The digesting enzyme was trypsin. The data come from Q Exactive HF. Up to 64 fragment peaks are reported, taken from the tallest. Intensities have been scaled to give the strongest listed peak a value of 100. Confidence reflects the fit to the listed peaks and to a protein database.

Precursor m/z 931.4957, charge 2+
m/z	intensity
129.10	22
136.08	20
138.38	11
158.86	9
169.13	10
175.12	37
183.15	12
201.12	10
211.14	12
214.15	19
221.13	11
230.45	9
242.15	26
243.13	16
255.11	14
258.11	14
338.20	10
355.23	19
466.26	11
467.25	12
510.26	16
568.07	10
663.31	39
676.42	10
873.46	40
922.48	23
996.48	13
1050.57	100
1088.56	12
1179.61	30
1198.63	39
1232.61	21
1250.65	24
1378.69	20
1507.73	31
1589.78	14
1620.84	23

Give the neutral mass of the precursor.
1860.977 Da, the result of (m/z minus 1.00728) times 2.

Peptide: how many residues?
Length: 16 residues.

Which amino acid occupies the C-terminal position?
Arginine, written R.

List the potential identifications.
{"QLLEQAEPYNFILGAR": "99%"}

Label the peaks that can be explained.
175.12 y1, 676.42 y6, 1050.57 y9, 1179.61 y10, 1250.65 y11, 1620.84 y14, 242.15 b2, 355.23 b3, 338.20 b3-NH3, 466.26 b4-H2O, 467.25 b4-NH3, 214.15 a2, 243.13 int LE, 258.11 int EQ, 136.08 Y immonium

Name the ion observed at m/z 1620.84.
Assignment for m/z 1620.84: y14, i.e. the last 14 residues (LEQAEPYNFILGAR), charge 1+.

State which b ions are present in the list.
b2 and b3.

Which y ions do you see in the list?
y1, y6, y9, y10, y11 and y14.

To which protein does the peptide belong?
Uncharacterized protein (ASPBRDRAFT_32780, A0A1L9UBI7), residues 21 to 36.